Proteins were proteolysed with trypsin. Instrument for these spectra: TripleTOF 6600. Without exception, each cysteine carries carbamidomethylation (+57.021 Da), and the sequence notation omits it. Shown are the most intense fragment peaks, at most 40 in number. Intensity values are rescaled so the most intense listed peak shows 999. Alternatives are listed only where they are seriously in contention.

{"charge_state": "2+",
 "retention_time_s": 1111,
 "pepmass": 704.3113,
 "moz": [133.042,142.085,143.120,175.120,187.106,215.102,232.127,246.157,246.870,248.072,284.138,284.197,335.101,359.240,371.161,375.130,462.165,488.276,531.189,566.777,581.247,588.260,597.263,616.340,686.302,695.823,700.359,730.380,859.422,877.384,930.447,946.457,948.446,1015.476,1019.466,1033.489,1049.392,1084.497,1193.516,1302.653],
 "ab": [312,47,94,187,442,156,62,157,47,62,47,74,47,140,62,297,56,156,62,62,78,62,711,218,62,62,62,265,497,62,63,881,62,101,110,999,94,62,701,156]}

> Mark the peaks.
175.12 → y1+
246.16 → y2+
359.24 → y3+
488.28 → y4+
616.34 → y5+
730.38 → y6+
859.42 → y7+
946.46 → y8+
1033.49 → y9+
1193.52 → y10+
597.26 → y10++
215.10 → b2+
375.13 → b3+
462.17 → b4+
1049.39 → b9+
1015.48 → y9-H2O+
588.26 → y10-H2O++
531.19 → b5-H2O+
187.11 → a2+
335.10 → internal-CSS
133.04 → imm. C(cam)

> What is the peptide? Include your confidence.
DVCSSENQELAR
Conf.: 0.99
Other candidates: -

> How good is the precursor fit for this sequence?
Expected m/z 704.3121; deviation -1.1 ppm.

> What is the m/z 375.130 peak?
The peak at m/z 375.130 belongs to b3+, i.e. the first 3 residues (DVC), charge 1+.